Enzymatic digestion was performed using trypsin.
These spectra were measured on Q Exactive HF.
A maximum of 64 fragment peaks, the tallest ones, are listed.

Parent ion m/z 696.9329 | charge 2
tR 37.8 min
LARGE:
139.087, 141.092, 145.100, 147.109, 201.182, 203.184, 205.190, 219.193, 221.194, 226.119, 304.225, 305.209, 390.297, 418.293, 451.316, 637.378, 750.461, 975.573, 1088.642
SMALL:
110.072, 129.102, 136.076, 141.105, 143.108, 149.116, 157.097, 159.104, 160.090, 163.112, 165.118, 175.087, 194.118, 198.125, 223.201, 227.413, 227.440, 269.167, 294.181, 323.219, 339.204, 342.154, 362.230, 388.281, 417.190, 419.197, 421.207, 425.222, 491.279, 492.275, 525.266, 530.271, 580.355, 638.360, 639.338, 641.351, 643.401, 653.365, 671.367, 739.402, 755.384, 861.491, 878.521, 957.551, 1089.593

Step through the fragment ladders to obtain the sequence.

For the precursor at m/z 696.9329 in charge state 2+, the neutral mass is 1391.851 Da.

y series, C-terminal end first, starting from the mass of water plus a proton (19.018):
y1 451.316: +432.298 = K(+304.21)
y2 580.355: +129.039 = E
y3 637.378: +57.023 = G
y4 750.461: +113.083 = L/I
y5 878.521: +128.060 = Q
y6 975.573: +97.052 = P
The last y ion falls 417.29 short of MH+, which corresponds to L/I with the terminal +304.21

b ions in order from the N-terminus, measured from a proton (1.007):
b1 418.293: +417.286 = L/I with the terminal +304.21
b3 643.401: +225.108 = a gap, perhaps P + Q

Peptide matched to the spectrum: (itraq8)-LPQLGEK(itraq8), computed mass 1391.860 Da. Caveat: nothing in these steps tells L from I.

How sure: 0.99
Peak assignments: cleaved tag = 305.209, a1 = 390.297, b1 = 418.293, y1 = 451.316, internal PQLGE = 525.266, y2 = 580.355, y3 = 637.378, b3 = 643.401, y4 = 750.461, y5-NH3 = 861.491, y5 = 878.521, y6-H2O = 957.551, y6 = 975.573